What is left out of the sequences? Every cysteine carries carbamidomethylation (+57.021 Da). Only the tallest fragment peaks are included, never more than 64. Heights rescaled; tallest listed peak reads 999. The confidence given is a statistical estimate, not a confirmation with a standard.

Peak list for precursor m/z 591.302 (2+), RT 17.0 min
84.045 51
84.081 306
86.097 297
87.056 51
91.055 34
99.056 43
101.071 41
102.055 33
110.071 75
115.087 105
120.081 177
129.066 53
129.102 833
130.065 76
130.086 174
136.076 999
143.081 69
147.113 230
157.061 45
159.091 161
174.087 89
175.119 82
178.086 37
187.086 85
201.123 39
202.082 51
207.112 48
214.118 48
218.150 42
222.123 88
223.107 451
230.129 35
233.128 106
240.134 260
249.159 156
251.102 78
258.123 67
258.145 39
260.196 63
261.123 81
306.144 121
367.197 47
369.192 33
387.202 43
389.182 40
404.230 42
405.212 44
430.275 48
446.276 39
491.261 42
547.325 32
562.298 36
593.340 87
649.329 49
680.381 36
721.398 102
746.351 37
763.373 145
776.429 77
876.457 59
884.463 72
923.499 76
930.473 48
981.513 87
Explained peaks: [(147.113, "y1 +K"), (218.150, "y2 +A"), (404.230, "y3 +W"), (562.298, "y5 +GT"), (649.329, "y6 +S"), (763.373, "y7 +N"), (876.457, "y8 +I"), (143.081, "b2 +AA"), (306.144, "b3 +Y"), (129.102, "y1-H2O"), (130.086, "y1-NH3"), (201.123, "y2-NH3"), (387.202, "y3-NH3"), (746.351, "y7-NH3"), (115.087, "a2"), (84.081, "immonium K-NH3"), (86.097, "immonium L/I"), (87.056, "immonium N"), (136.076, "immonium Y"), (159.091, "immonium W")]
Candidate sequences:
  AAYINSGTWAK, 0.99
PTMs: none; Calculated mass: 1180.5877 Da; Bond coverage: 8 of 10; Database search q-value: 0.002; Neutral mass: 1180.589 Da; Order not shown by the fragments: G7-T8

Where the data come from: The proteins underwent trypsin digestion. Instrument: Q Exactive (fragmentation by HCD).